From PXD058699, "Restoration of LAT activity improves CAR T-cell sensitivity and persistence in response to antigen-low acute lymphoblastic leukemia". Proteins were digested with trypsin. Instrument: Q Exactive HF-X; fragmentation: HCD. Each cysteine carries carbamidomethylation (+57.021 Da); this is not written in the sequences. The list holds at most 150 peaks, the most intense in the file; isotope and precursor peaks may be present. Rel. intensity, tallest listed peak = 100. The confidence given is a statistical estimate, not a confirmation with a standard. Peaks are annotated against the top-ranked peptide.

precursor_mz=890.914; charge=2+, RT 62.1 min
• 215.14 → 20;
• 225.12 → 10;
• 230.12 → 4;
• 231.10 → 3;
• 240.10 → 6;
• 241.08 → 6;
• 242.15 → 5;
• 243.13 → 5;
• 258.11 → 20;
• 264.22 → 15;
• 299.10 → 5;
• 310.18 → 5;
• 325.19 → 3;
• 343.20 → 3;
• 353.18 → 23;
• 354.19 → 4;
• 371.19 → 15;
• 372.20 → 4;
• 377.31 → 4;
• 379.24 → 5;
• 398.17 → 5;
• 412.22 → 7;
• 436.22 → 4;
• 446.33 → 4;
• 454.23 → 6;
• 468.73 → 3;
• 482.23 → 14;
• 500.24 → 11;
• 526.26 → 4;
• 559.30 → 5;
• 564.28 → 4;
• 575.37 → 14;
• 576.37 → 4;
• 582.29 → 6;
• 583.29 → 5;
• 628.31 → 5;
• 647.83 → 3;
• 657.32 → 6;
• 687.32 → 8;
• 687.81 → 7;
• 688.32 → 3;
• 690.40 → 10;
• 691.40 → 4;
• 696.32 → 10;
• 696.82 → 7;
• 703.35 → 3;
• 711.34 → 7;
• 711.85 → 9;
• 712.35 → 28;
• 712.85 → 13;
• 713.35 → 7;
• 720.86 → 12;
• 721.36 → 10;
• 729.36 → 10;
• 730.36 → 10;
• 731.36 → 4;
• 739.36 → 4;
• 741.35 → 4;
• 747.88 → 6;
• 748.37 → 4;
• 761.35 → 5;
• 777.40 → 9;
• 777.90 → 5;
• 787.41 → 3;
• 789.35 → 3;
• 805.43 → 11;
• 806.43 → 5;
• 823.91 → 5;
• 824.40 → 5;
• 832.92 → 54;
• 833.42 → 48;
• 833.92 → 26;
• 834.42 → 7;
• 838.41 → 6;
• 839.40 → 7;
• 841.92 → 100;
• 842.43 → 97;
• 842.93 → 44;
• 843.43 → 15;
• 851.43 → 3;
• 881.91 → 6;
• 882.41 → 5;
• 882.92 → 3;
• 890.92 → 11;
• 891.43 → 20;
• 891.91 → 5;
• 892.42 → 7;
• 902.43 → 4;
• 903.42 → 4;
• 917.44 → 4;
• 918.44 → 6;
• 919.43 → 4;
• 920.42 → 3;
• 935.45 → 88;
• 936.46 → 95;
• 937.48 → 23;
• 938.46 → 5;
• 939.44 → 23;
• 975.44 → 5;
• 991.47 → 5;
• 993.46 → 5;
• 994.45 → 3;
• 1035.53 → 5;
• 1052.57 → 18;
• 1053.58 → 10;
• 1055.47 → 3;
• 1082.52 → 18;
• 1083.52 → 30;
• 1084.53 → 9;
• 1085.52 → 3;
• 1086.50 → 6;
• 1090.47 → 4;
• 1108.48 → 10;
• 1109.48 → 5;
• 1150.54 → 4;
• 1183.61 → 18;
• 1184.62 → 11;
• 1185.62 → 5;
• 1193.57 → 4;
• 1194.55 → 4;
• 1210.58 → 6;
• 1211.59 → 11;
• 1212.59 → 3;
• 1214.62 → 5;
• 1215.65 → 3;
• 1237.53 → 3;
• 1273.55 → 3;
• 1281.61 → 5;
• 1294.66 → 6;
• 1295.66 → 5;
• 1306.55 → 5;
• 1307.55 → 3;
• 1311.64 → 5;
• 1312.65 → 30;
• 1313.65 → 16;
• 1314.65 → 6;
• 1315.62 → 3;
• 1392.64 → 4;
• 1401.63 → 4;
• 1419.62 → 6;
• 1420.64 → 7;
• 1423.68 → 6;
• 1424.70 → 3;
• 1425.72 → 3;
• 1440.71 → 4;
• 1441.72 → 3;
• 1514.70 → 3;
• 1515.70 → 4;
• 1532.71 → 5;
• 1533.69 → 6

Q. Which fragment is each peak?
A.
y2: 264.22
y3: 377.31
y7: 903.42
y8: 1035.53
y9: 1150.54
y10: 1281.61
b2: 243.13
b3: 371.19
b4: 500.24
b8: 993.46
b9: 1108.48
b10: 1237.53
y4-H3PO4: 446.33
y5-H3PO4: 575.37
y6-H3PO4: 690.40
y7-H3PO4: 805.43
y9-H3PO4: 1052.57
y10-H3PO4: 1183.61
y11-H3PO4: 1312.65
y11-H2O: 1392.64
y12-H3PO4: 1440.71
y12-H3PO4^2: 720.86
y12-NH3^2: 761.35
y13-H3PO4^2: 777.40
b2-H2O: 225.12
b3-H2O: 353.18
b4-H2O: 482.23
b8-H2O: 975.44
b9-H2O: 1090.47
b11-H3PO4: 1306.55
b12-H3PO4: 1419.62
b13-H3PO4: 1532.71
a2: 215.14
a3: 343.20
prec-H3PO4^2: 841.92
prec-H2O^2: 881.91
prec^2: 890.92
b3-H2O 13C: 354.19
b3 13C: 372.20
y5-H3PO4 13C: 576.37
y6-H3PO4 13C: 691.40
y12-H3PO4^2 13C: 721.36
y13-H3PO4^2 13C: 777.90
y7-H3PO4 13C: 806.43
prec-H3PO4^2 13C: 842.43
prec-H3PO4^2 13C2: 842.93
prec-H3PO4^2 13C3: 843.43
prec-H2O^2 13C: 882.41
prec-H2O^2 13C2: 882.92
y9-H3PO4 13C: 1053.58
b9 13C: 1109.48
y10-H3PO4 13C: 1184.62
y10-H3PO4 13C2: 1185.62
b11-H3PO4 13C: 1307.55
y11-H3PO4 13C: 1313.65
y11-H3PO4 13C2: 1314.65
b12-H3PO4 13C: 1420.64
y12-H3PO4 13C: 1441.72

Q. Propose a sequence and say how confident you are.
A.
#1 ELQEMDK(+4.03)DDES(+79.97)LIK(+4.03) - 99%

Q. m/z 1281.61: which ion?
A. m/z 1281.61 is due to y10, that is, the last 10 residues (MDKDDESLIK), charge 1+.